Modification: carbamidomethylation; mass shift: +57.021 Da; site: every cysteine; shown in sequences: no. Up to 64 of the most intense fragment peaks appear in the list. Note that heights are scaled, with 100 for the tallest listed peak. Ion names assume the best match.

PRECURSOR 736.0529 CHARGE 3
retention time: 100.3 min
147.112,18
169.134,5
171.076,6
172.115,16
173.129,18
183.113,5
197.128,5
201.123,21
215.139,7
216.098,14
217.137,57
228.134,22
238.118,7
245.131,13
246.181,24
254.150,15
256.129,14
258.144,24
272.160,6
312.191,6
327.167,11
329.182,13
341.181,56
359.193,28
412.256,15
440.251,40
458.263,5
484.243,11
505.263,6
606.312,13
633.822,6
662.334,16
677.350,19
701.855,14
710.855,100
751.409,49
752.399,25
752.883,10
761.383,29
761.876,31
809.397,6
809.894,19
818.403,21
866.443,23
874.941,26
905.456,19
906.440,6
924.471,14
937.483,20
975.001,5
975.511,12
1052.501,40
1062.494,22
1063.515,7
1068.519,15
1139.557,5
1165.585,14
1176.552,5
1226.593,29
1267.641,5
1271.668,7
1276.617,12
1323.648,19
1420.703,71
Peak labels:
ion	m/z
y1 +K	147.112
y2 +V	246.181
y6	751.409
y7 +D	866.443
y8 +A	937.483
y9 +D	1052.501
y10 +I	1165.585
y11++ +T	633.822
y12 +G	1323.648
y12++	662.334
y13 +P	1420.703
y13++	710.855
y14++ +T	761.383
y15++ +N	818.403
y16++ +L	874.941
y17++ +V	924.471
y18++ +T	975.001
b3 +SGL	258.144
b4 +T	359.193
b5 +V	458.263
y13-H2O++	701.855
y15-H2O++	809.397
y15-NH3++	809.894
b4-H2O	341.181
b5-H2O	440.251
internal TV-CO	173.129
internal TV-H2O	183.113
internal LT-H2O	197.128
internal TV	201.123
internal LT	215.139
internal NT	216.098
internal LN	228.134
internal TPG-H2O	238.118
internal GLT-H2O	254.150
internal TPG	256.129
internal GLT	272.160
internal LNT	329.182
internal PGTID	484.243
y18++ 13C	975.511
Sequence: SGLTVLNTPGTIDADYRGEVK (very high, 98%)
Modified residues: none
Formula: C95H156N26O34
Monoisotopic mass: 2205.1277 Da
Measured neutral mass: 2205.137 Da
Apparently also in the isolation window: MISAYDIATSGDVK/2 at m/z 735.86, with b2 245.131, y5 505.263, y6 606.312, y7 677.350, y9 905.456, y10 1068.519, y11 1139.557, y12 1226.593

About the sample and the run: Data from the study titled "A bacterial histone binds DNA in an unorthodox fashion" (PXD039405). Recorded for this sample: organism: Bdellovibrio bacteriovorus; material: cells; extract: whole cell extract; method: Q Exactive, HCD, 120 min gradient. Proteins were subjected to digestion with trypsin. Peptide fragmentation: HCD.